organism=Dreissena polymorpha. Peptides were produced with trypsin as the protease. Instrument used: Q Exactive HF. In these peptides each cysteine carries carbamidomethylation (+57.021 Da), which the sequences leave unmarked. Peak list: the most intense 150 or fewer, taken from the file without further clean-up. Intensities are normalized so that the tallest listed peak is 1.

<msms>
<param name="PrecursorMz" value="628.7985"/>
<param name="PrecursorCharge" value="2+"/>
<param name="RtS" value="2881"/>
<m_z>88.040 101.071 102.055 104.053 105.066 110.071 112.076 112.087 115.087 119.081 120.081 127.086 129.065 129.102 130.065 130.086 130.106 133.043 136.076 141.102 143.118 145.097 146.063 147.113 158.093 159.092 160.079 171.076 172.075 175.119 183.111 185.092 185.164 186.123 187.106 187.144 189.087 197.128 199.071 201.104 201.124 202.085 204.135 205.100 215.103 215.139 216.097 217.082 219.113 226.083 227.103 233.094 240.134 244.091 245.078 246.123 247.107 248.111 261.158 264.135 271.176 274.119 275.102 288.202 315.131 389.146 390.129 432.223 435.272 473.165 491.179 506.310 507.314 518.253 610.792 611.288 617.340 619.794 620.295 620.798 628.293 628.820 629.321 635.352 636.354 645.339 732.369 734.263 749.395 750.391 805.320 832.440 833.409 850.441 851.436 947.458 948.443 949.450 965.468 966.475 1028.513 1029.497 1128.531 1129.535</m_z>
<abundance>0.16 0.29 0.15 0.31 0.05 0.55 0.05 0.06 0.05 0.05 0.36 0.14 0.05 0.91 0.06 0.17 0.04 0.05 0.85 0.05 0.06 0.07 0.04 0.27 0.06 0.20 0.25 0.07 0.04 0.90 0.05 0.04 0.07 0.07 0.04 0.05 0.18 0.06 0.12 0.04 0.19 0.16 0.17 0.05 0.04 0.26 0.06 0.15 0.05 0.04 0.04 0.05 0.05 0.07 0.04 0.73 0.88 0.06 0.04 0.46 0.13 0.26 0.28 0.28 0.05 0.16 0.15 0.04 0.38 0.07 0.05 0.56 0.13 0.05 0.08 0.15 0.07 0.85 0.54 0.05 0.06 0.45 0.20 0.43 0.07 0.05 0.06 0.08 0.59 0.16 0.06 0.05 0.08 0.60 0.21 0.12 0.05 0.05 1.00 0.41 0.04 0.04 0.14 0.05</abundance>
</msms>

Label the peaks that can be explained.
175.12 -> y1 +R; 288.20 -> y2 +L; 435.27 -> y3 +F; 506.31 -> y4 +A; 635.35 -> y5 +E; 749.40 -> y6 +N; 850.44 -> y7 +T; 965.47 -> y8 +D; 1128.53 -> y9 +Y; 158.09 -> y1-NH3; 271.18 -> y2-NH3; 617.34 -> y5-H2O; 732.37 -> y6-NH3; 833.41 -> y7-NH3; 947.46 -> y8-H2O; 948.44 -> y8-NH3; 274.12 -> b2-H2O; 275.10 -> b2-NH3; 389.15 -> b3-H2O; 390.13 -> b3-NH3; 491.18 -> b4-NH3; 734.26 -> b6-NH3; 101.07 -> a1; 264.14 -> a2; 619.79 -> prec-H2O++; 189.09 -> internal-DT-CO; 199.07 -> internal-DT-H2O; 216.10 -> internal-TN; 217.08 -> internal-DT; 219.11 -> internal-AF; 226.08 -> internal-NE-H2O; 244.09 -> internal-NE; 261.16 -> internal-FL; 315.13 -> internal-NEA; 88.04 -> D immonium; 102.06 -> E immonium; 112.09 -> R-NH3 immonium; 120.08 -> F immonium; 136.08 -> Y immonium; 507.31 -> y4 13C; 620.30 -> prec-H2O++ 13C; 620.80 -> prec-H2O++ 13C2; 636.35 -> y5 13C; 851.44 -> y7 13C; 949.45 -> y8-NH3 13C; 966.48 -> y8 13C; 1129.54 -> y9 13C

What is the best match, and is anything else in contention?
QYDTNEAFLR
Est. probability: 99%

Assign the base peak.
m/z 965.468 represents y8, namely the last 8 residues (DTNEAFLR), charge 1+.